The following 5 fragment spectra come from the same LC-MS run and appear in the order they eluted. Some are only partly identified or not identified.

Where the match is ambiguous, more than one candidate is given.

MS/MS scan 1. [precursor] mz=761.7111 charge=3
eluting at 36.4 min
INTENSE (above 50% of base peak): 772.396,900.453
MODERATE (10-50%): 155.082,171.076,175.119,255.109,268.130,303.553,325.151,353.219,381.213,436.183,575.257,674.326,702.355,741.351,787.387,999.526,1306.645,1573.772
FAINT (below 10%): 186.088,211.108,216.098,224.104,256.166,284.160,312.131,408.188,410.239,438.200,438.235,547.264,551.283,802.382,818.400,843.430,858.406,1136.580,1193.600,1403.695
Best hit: GSQGPP[Oxidation]GLP[Oxidation]GPP[Oxidation]GHVGAP[Oxidation]GLQGER (35%)
Annotation: 155.082 -> internal GP, 171.076 -> internal P[Oxidation]G, 175.119 -> y1, 186.088 -> internal QG, 211.108 -> internal PP[Oxidation], 216.098 -> internal SQ, 255.109 -> b3-H2O, 268.130 -> internal GPP[Oxidation], 284.160 -> internal P[Oxidation]GL, 312.131 -> b4-H2O, 325.151 -> internal GPP[Oxidation]G, 381.213 -> internal PP[Oxidation]GL, 438.200 -> internal P[Oxidation]GPP[Oxidation]G, 551.283 -> internal PP[Oxidation]GLP[Oxidation]G, 575.257 -> internal P[Oxidation]GPP[Oxidation]GH, 702.355 -> y14 2+, 772.396 -> y7, 787.387 -> y16 2+, 843.430 -> y8, 900.453 -> y9, 999.526 -> y10, 1136.580 -> y11, 1193.600 -> y12, 1306.645 -> y13, 1403.695 -> y14, 1573.772 -> y16

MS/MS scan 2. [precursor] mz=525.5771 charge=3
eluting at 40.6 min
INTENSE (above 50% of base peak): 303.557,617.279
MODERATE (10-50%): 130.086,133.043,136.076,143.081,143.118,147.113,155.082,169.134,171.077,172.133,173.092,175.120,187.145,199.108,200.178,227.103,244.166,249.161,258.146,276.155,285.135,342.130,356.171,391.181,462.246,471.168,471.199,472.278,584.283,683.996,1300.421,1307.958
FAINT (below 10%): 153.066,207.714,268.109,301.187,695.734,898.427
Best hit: FHADIC[Carbamidomethyl]TLPEDEK (99%)
Annotation: 130.086 -> y1-NH3, 133.043 -> Imm-C(cam), 147.113 -> y1, 199.108 -> internal PE-CO, 227.103 -> internal PE, 258.146 -> y2-H2O, 276.155 -> y2, 285.135 -> b2, 342.130 -> internal PED, 356.171 -> b3, 391.181 -> y3, 471.199 -> b4, 584.283 -> b5, 617.279 -> y5

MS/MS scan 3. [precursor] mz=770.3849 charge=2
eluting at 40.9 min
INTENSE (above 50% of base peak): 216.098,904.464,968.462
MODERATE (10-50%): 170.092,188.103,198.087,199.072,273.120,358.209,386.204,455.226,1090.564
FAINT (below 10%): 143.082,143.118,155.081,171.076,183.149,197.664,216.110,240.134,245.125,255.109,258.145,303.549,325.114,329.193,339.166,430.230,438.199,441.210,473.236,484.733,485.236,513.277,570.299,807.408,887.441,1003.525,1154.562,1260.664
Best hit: [Carbamidomethyl]-SAGISVP[Oxidation]GPMGPSGPR (50%); or [Carbamidomethyl]-SAGISVPGPM[Oxidation]GPSGPR (20%)
Annotation, taking the likeliest candidate: 143.082 -> internal P[Oxidation]G-CO, 155.081 -> internal GP, 171.076 -> internal P[Oxidation]G, 188.103 -> a2, 198.087 -> b2-H2O, 216.098 -> b2, 240.134 -> internal GIS-H2O, 245.125 -> a3, 255.109 -> b3-H2O, 258.145 -> internal GIS, 273.120 -> b3, 329.193 -> y3, 339.166 -> internal PSGP, 358.209 -> a4, 386.204 -> b4, 455.226 -> b5-H2O, 473.236 -> b5, 484.733 -> y10 2+, 513.277 -> y5, 570.299 -> y6, 968.462 -> y10, 1154.562 -> y12

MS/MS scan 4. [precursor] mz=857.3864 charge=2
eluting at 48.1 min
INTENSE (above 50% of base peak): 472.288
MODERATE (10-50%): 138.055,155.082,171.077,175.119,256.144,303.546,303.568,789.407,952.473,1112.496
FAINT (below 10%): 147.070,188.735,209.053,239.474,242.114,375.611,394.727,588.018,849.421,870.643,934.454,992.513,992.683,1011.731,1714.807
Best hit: SSSGPWC[Carbamidomethyl]YTTDPTVR (90%)
Annotation: 155.082 -> internal GP, 175.119 -> y1, 242.114 -> internal SGP, 472.288 -> y4, 789.407 -> y7, 934.454 -> y8-H2O, 952.473 -> y8, 1112.496 -> y9

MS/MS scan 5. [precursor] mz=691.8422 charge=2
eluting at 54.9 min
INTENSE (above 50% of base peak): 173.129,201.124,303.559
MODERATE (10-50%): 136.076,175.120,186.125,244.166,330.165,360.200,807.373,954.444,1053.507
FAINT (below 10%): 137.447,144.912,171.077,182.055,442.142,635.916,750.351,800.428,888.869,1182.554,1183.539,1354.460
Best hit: SIEVFGQFN[Deamidated]GQR (95%)
Annotation: 173.129 -> a2, 175.120 -> y1, 201.124 -> b2, 330.165 -> b3, 360.200 -> y3, 750.351 -> y6, 807.373 -> y7, 954.444 -> y8, 1053.507 -> y9, 1182.554 -> y10

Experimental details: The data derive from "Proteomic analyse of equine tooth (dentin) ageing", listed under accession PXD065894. Sample origin: Equus caballus. Label-free proteomics of equine cheek tooth dentin to find protein changes with ageing and with dental disease (apical infection). Teeth came from three groups of five horses: mature adult, old (healthy, age-matched control for disease) and diseased; this dataset is the dentin part of a four-tissue study. Experimental condition: material: dentin. The peptides result from digestion with trypsin. The mass spectrometer used for acquisition was Q Exactive HF.